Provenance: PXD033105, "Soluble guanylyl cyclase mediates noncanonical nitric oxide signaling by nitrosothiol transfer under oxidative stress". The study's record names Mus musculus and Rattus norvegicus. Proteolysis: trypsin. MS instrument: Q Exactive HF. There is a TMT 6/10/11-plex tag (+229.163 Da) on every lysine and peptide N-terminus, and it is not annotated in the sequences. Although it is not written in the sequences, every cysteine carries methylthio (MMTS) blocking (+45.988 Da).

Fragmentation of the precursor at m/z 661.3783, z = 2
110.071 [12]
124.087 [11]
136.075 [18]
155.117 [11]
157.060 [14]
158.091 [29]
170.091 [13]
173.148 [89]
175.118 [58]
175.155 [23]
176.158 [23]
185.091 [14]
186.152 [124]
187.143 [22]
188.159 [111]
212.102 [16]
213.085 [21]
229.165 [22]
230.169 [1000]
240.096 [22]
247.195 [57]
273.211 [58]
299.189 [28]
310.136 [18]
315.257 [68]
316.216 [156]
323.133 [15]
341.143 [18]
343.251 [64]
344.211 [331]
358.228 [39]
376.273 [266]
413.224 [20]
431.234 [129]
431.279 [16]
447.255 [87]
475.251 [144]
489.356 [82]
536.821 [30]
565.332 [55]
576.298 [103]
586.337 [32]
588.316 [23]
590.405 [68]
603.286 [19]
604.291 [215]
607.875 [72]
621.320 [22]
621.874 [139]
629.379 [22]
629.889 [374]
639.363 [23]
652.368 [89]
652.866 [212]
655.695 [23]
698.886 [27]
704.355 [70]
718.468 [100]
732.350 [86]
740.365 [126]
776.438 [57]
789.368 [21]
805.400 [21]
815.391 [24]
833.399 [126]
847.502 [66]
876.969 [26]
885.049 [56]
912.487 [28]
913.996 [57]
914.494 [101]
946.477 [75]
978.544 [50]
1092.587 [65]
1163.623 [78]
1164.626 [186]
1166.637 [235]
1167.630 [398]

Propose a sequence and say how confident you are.
NMEQTIK
How sure: very strong
Also possible: none

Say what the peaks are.
376.27 y1 +K
489.36 y2 +I
590.41 y3 +T
718.47 y4 +Q
847.50 y5 +E
978.54 y6 +M
344.21 b1 +N
475.25 b2 +M
604.29 b3 +E
732.35 b4 +Q
833.40 b5 +T
946.48 b6 +I
815.39 b5-18
316.22 a1
447.26 a2
576.30 a3
704.36 a4
805.40 a5
652.37 prec-18(2+)
652.87 prec-17(2+)
230.17 cleaved tag

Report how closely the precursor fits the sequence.
Computed m/z 661.3811, giving -4.3 ppm error.

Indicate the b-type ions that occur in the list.
b1, b2, b3, b4, b5 and b6.